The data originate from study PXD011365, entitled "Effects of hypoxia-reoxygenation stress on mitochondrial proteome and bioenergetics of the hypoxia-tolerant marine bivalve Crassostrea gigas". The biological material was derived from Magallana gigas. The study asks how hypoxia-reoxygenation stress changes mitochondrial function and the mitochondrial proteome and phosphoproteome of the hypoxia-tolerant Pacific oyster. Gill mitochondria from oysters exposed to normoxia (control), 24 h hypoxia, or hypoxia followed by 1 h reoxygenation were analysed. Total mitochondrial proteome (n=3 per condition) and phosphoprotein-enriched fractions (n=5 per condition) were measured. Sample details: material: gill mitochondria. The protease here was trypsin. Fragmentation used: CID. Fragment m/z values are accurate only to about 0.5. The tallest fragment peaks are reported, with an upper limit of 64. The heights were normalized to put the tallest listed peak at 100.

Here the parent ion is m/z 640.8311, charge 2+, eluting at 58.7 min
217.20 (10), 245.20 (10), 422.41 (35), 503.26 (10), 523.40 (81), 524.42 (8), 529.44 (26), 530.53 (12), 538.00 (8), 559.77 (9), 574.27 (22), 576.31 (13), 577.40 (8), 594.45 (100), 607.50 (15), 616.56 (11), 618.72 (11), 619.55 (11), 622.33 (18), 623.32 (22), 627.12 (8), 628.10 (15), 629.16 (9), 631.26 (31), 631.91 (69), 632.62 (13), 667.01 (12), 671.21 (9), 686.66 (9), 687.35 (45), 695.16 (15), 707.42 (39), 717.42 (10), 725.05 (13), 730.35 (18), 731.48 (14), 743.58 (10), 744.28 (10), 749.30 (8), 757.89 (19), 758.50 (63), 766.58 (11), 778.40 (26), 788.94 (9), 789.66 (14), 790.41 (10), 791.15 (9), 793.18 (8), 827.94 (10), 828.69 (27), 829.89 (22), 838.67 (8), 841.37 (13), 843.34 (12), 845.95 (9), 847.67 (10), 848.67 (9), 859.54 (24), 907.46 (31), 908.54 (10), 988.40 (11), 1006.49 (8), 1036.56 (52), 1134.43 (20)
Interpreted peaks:
422.41 y3 +FQK
523.40 y4 +T
594.45 y5 +A
707.42 y6 +I
778.40 y7 +A
907.46 y8 +E
1036.56 y9 +E
245.20 b2 +ML
503.26 b4 +EE
574.27 b5 +A
687.35 b6 +I
758.50 b7 +A
859.54 b8 +T
1006.49 b9 +F
1134.43 b10 +Q
576.31 y5-18
841.37 b8-18
988.40 b9-18
217.20 a2
631.91 prec-18(2+)
524.42 y4 iso1
908.54 y8 iso1
Rank 1: MLEEAIATFQK - almost certain, 99%
Mods: none
Explained intensity: 56%
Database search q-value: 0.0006
Measured neutral mass: 1279.648 Da